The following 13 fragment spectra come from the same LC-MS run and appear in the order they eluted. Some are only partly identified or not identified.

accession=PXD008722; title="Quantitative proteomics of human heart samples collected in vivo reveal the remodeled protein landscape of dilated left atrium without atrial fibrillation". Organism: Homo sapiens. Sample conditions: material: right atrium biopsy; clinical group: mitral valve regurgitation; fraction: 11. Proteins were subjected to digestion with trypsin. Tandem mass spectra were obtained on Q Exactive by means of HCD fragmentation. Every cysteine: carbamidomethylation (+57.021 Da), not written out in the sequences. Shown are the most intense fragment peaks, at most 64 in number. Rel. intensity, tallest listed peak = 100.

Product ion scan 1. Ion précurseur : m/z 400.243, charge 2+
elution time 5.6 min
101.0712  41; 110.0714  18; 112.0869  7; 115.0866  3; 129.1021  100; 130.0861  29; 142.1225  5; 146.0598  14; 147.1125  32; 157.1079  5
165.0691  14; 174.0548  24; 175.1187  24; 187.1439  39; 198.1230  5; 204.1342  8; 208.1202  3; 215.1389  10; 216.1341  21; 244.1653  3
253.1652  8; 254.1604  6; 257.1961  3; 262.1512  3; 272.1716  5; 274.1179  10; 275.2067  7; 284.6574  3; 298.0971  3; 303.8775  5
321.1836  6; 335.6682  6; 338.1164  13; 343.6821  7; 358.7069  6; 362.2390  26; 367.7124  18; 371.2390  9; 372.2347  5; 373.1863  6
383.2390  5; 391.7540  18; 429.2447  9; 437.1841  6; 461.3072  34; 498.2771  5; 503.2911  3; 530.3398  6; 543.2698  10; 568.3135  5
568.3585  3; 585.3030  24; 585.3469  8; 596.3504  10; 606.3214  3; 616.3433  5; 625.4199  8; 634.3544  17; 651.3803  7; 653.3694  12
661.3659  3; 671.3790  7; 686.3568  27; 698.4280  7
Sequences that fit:
#1 TLRPQGK | low, 60%
#2 another sequence or form | low, 40%
Identified fragments: immonium Q at 101.0712 | immonium R-NH3 at 112.0869 | y1-H2O at 129.1021 | y1-NH3 at 130.0861 | y1 at 147.1125 | a2 at 187.1439 | y2 at 204.1342 | b2 at 215.1389 | b3 at 371.2390 | y4 at 429.2447 | y5-NH3 at 568.3135 | a5 at 568.3585 | y5 at 585.3469 | b5 at 596.3504 | b6 at 653.3694 | y6 at 698.4280

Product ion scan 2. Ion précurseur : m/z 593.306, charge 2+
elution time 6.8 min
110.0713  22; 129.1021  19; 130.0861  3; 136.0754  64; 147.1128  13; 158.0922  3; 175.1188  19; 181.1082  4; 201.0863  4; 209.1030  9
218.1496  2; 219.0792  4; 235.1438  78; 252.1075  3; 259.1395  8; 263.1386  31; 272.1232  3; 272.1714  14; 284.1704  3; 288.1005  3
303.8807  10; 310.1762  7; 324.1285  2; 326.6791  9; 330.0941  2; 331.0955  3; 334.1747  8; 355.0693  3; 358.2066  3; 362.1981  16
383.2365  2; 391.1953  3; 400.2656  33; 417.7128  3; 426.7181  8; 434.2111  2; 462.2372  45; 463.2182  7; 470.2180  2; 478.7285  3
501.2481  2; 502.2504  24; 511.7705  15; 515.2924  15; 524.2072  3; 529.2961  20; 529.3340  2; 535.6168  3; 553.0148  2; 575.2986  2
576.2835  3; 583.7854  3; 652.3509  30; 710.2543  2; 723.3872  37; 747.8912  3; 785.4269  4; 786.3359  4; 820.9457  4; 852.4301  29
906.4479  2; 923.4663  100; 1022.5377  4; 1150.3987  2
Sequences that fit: unassigned

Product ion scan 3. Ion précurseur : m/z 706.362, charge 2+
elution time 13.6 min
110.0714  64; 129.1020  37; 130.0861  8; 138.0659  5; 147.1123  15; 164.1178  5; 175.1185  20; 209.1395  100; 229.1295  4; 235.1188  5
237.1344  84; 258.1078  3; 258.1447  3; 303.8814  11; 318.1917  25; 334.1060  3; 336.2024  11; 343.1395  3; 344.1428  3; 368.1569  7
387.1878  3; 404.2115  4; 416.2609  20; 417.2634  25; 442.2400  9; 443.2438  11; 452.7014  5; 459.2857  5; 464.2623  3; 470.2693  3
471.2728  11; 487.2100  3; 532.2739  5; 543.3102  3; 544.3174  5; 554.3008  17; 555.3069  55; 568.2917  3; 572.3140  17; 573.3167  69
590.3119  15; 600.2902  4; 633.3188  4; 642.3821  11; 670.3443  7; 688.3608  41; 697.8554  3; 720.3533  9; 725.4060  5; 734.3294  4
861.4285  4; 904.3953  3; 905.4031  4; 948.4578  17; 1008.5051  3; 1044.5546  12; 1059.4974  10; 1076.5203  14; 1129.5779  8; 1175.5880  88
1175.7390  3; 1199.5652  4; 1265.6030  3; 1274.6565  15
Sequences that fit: no reliable match

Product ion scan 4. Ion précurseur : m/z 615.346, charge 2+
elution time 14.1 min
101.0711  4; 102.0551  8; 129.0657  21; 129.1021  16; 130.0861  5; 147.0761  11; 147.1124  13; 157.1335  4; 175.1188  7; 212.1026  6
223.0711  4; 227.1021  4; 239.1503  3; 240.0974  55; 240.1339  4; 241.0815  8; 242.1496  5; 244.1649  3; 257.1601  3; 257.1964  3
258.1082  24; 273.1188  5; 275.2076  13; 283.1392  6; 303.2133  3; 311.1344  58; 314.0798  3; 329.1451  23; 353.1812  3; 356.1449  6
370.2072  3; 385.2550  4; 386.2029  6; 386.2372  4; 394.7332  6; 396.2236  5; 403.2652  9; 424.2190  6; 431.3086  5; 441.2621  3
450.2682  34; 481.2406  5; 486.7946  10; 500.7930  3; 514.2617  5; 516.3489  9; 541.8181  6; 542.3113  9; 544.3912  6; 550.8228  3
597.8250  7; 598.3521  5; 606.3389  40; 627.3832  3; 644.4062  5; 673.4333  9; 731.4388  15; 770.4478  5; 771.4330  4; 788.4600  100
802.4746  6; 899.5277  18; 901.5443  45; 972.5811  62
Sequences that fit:
#1 QEALVKEREK | medium, 80%
#2 another sequence or form | very low, 20%
Identified fragments: a1 at 101.0711 | immonium E at 102.0551 | y1-H2O at 129.1021 | y1-NH3 at 130.0861 | y1 at 147.1124 | b2-H2O at 240.0974 | b2-NH3 at 241.0815 | b2 at 258.1082 | b3-H2O at 311.1344 | b3 at 329.1451 | y6^2 at 394.7332 | b4-H2O at 424.2190 | y8^2 at 486.7946 | y9-H2O^2 at 542.3113 | precursor-H2O^2 at 606.3389 | y6-H2O at 770.4478 | y6-NH3 at 771.4330 | y6 at 788.4600 | y7 at 901.5443 | y8 at 972.5811

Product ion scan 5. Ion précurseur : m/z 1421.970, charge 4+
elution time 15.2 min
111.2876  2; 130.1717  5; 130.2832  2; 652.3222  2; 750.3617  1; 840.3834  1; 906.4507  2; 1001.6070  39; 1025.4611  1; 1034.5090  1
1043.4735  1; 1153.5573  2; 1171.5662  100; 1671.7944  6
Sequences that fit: none found

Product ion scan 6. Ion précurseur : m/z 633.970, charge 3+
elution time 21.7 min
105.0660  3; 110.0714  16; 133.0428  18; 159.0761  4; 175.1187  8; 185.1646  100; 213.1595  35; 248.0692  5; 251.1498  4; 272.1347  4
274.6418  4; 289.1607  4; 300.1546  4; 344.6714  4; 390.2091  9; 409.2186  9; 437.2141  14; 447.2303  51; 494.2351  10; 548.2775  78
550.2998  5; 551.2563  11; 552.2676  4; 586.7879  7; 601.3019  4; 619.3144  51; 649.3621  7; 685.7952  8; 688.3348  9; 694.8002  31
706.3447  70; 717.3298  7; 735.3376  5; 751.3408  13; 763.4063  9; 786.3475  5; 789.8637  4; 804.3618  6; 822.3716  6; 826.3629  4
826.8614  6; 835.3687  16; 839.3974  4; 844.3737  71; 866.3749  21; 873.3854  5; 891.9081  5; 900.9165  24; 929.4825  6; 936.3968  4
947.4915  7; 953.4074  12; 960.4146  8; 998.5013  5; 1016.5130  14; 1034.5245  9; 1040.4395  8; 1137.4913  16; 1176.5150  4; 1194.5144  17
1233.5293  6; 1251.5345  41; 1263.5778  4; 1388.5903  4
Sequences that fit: not identified

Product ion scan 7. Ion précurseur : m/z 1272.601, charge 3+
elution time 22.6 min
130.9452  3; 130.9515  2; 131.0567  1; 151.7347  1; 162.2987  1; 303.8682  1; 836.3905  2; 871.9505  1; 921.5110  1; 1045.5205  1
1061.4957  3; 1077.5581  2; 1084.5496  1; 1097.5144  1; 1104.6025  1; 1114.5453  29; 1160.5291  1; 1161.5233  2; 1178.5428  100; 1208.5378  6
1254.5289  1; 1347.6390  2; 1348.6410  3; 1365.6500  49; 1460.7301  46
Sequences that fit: unassigned

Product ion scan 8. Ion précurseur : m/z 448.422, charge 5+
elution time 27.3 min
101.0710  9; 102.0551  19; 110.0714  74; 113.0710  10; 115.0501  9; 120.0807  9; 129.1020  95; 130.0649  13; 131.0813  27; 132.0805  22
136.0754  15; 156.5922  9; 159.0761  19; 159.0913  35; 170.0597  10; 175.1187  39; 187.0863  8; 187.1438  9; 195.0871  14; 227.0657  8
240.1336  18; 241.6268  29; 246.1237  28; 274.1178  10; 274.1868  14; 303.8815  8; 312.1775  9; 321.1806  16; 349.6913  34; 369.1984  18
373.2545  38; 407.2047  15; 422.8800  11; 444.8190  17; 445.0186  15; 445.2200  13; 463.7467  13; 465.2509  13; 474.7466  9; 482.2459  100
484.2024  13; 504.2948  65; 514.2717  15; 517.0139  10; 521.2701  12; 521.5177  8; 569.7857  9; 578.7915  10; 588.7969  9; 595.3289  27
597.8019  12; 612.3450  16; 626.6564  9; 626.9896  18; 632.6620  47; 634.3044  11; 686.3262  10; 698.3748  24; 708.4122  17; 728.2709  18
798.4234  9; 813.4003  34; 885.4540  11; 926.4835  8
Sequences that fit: none found

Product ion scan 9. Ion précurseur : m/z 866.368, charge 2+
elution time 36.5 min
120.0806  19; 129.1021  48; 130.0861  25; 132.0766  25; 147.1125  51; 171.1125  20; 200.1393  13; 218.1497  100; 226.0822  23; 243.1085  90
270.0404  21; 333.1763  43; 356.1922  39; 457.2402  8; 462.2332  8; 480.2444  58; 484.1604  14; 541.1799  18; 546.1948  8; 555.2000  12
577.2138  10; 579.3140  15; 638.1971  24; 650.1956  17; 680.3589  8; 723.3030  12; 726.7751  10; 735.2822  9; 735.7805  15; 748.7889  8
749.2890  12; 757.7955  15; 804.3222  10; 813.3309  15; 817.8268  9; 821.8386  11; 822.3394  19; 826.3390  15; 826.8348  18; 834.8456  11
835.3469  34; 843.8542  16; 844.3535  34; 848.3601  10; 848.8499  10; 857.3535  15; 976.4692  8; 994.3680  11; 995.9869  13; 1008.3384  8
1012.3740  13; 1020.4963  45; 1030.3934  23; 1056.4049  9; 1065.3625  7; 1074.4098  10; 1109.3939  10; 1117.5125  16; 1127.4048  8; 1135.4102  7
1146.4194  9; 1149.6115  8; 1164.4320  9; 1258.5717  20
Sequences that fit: unknown

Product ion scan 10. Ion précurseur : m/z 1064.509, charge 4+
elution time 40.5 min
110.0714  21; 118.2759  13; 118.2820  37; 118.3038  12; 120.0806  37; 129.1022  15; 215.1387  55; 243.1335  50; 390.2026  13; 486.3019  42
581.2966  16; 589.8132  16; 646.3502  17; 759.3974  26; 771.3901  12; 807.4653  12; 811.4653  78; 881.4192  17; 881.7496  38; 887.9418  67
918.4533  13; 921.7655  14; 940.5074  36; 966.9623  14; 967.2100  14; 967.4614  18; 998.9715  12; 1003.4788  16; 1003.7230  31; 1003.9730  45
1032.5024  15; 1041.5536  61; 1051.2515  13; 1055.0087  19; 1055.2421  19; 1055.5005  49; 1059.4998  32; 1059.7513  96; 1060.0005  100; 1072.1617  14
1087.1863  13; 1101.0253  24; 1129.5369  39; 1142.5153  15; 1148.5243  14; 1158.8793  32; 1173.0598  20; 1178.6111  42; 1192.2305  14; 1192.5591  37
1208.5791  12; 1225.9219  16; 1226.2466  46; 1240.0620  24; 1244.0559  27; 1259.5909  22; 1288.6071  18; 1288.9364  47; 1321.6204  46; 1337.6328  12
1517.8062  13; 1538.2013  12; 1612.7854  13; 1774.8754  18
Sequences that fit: unassigned

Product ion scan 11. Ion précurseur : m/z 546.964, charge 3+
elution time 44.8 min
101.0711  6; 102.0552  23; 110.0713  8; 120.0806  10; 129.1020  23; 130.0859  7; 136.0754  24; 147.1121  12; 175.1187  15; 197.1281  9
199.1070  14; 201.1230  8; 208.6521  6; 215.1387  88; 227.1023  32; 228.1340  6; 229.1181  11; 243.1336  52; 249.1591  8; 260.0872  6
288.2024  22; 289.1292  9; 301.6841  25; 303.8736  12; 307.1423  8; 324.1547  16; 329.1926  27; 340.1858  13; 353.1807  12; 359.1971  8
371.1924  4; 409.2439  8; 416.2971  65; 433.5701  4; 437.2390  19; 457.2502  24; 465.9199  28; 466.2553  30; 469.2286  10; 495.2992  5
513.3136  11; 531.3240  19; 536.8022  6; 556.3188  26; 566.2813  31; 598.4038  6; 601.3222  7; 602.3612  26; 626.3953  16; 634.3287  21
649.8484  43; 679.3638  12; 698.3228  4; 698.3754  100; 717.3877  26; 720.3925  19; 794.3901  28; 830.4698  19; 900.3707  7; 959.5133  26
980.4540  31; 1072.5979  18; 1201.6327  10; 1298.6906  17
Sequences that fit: no peptide assigned

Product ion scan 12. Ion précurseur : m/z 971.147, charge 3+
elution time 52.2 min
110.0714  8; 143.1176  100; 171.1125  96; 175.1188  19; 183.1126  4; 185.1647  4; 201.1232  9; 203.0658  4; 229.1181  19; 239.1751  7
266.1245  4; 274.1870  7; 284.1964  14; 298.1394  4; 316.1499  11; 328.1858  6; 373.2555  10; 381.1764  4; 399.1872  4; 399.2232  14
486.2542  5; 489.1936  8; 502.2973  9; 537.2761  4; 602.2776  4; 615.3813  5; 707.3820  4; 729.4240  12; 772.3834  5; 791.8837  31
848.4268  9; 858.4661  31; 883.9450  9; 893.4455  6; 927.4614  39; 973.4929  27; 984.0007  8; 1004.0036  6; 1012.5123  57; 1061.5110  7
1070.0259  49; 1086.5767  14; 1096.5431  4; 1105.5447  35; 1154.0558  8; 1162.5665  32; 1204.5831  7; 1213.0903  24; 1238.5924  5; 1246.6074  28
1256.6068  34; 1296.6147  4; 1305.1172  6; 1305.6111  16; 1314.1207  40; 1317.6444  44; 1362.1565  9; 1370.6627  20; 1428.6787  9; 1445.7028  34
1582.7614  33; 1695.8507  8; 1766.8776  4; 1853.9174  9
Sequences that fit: unassigned

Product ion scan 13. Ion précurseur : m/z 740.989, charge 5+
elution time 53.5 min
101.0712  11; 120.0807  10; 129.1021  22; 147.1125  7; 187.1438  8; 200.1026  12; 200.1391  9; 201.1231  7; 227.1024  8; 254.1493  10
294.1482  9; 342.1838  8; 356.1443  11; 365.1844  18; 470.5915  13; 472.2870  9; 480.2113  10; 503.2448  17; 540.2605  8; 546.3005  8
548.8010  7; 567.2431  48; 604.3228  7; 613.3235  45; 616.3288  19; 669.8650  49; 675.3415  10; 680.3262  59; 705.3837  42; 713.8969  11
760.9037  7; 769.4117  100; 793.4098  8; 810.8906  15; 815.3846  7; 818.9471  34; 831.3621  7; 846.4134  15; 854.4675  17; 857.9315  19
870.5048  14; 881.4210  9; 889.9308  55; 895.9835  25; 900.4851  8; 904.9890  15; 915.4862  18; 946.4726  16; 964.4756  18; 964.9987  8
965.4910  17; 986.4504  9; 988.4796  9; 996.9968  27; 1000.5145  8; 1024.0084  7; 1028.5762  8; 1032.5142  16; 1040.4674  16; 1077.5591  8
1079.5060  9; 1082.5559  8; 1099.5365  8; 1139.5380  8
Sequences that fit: no confident match